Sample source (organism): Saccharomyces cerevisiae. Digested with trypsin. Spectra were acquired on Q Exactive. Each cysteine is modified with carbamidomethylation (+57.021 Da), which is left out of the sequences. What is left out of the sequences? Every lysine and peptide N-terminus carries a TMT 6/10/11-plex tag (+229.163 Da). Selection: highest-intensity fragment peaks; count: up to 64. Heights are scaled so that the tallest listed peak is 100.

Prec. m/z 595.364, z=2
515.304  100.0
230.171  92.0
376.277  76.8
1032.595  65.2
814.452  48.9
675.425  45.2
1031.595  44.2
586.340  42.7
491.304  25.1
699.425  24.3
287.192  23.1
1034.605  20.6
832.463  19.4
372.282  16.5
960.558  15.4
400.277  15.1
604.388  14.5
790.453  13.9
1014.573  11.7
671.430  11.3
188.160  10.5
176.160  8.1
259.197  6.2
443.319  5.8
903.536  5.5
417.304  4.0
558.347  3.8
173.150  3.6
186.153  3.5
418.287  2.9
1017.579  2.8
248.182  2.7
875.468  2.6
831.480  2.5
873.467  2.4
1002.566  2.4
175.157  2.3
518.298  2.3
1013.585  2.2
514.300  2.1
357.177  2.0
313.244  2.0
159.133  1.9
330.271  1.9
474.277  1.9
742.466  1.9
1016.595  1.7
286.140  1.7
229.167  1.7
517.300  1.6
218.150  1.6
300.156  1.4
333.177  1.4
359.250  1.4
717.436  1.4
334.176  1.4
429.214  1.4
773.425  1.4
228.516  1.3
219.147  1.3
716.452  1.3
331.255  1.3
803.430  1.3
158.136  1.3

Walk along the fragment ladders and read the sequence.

Precursor m/z 595.364, charge 2+, neutral mass 1188.713 Da.

y ladder, starting at 19.018 for water plus a proton, read from the C-terminus:
y1 376.277: +357.259 = K(+229.16)
y2 491.304: +115.027 = D
y3 604.388: +113.084 = L/I
y4 675.425: +71.037 = A
y5 790.453: +115.028 = D
y6 903.536: +113.083 = L/I
From the final y ion to the full peptide (MH+): 286.18 = G with the terminal +229.16

In the b series, reading runs from the N-terminus and begins at a proton (1.007):
b1 287.192: +286.185 = G with the terminal +229.16
b2 400.277: +113.085 = L/I
b3 515.304: +115.027 = D
b4 586.340: +71.036 = A
b5 699.425: +113.085 = L/I
b6 814.452: +115.027 = D
From the final b ion to the whole peptide (MH+ minus water): 357.26 = K(+229.16)

Matched to GLDAIDK, 1188.712 Da calc. Telling L from I takes more than these masses.

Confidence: 0.99
Matched peaks:
* 376.28 = y1+
* 491.30 = y2+
* 604.39 = y3+
* 675.43 = y4+
* 790.45 = y5+
* 903.54 = y6+
* 287.19 = b1+
* 400.28 = b2+
* 515.30 = b3+
* 586.34 = b4+
* 699.43 = b5+
* 814.45 = b6+
* 359.25 = y1-NH3+
* 474.28 = y2-NH3+
* 773.43 = y5-NH3+
* 259.20 = a1+
* 372.28 = a2+
* 558.35 = a4+
* 671.43 = a5+
* 300.16 = int LDA
* 230.17 = cleaved tag